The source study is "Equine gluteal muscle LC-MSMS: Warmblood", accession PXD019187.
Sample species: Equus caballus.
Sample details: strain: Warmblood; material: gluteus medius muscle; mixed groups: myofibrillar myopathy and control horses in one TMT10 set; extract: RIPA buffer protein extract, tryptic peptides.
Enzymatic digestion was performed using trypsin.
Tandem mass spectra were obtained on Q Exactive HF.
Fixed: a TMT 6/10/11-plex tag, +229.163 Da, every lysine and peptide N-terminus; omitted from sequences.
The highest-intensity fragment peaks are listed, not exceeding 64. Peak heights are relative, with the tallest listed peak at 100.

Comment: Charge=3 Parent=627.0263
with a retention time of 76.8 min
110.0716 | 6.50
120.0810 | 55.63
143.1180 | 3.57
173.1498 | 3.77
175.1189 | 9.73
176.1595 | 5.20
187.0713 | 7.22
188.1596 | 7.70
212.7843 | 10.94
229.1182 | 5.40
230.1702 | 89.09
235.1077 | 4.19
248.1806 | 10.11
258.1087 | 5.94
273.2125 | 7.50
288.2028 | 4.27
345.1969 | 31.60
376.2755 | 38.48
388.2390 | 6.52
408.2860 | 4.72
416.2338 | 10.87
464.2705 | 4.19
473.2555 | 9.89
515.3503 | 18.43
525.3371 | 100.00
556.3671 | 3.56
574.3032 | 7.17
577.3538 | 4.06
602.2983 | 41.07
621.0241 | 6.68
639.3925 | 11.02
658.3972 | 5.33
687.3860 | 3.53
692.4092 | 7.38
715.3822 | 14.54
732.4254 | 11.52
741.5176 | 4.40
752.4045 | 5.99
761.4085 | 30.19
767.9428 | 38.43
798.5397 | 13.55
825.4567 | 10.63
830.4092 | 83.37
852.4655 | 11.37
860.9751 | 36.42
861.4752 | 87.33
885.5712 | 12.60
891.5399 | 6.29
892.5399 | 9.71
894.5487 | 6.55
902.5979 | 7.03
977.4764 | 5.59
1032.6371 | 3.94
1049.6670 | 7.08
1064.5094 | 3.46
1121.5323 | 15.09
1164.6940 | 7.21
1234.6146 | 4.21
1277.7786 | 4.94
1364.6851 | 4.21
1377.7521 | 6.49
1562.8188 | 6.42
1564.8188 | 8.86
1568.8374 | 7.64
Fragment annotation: 376.2755 [y1] | 408.2860 [y5 2+] | 902.5979 [y6] | 1049.6670 [y7] | 525.3371 [y7 2+] | 1164.6940 [y8] | 1277.7786 [y9] | 639.3925 [y9 2+] | 732.4254 [y11 2+] | 767.9428 [y12 2+] | 345.1969 [b1] | 416.2338 [b2] | 473.2555 [b3] | 602.2983 [b4] | 715.3822 [b5] | 830.4092 [b6] | 977.4764 [b7] | 1064.5094 [b8] | 1121.5323 [b9] | 1234.6146 [b10] | 752.4045 [b12 2+] | 515.3503 [y2-NH3] | 741.5176 [y4-NH3] | 798.5397 [y5-NH3] | 885.5712 [y6-NH3] | 1032.6371 [y7-NH3] | 388.2390 [a2] | 574.3032 [a4] | 687.3860 [a5] | 621.0241 [parent-H2O 3+] | 187.0713 [int(GE)] | 229.1182 [int(LD)] | 235.1077 [int(FS)] | 258.1087 [int(AGE)] | 120.0810 [F immonium] | 230.1702 [tag ion]
Suggested sequence: DAGELDFSGLLRK - 99%
Mods: only the fixed ones; Chemical formula: C78[13C]8H141N19[15N]2O25; Precursor mass error: -2.4 ppm; Intensity explained: 68%; From protein: Myosin-binding protein C, fast-type (MYBPC2, A0A3Q2KR66); Position in protein: 247-259; Precursor neutral mass: 1878.057 Da